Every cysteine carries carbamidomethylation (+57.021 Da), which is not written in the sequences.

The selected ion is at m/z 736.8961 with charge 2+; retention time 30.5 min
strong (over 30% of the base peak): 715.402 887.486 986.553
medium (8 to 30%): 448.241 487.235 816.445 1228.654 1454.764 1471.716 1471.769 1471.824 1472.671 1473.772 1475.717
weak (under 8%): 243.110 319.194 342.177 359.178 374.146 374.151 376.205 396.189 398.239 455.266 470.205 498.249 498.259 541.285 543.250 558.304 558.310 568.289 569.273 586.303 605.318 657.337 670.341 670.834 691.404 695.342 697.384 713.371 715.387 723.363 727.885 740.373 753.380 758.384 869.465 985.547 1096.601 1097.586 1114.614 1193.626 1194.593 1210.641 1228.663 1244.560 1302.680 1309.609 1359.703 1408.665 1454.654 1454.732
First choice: LMNQVATPAVETAK (very high)
Mods: none
Formula: C63H109N17O21S
Error: +4.9 ppm
Precursor neutral mass: 1471.778 Da
Residues the ladder does not order: P8-V10, T12-K14
Peak assignments: internal-NQ at 243.110, y3 at 319.194, internal-NQV at 342.177, b3 at 359.178, internal-MNQ at 374.151, y4 at 448.241, b4-NH3 at 470.205, b4 at 487.235, internal-PAVET at 498.259, a5 at 558.310, b5-H2O at 568.289, b5-NH3 at 569.273, b5 at 586.303, b6 at 657.337, y7-H2O at 697.384, y7 at 715.402, prec-H2O 2+ at 727.885, b7-H2O at 740.373, b7 at 758.384, y8 at 816.445, y9-H2O at 869.465, y9 at 887.486, y10 at 986.553, y11-H2O at 1096.601, y11-NH3 at 1097.586, y11 at 1114.614, y12-H2O at 1210.641, y12 at 1228.654, y13 at 1359.703

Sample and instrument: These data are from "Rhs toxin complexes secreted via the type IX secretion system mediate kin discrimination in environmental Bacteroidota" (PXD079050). Material from Chryseobacterium nematophagum was analysed. Experimental condition: material: culture supernatant (secreted proteins); time: overnight culture; extract: TCA precipitation. Digestion enzyme: trypsin. Note that the instrument was timsTOF HT.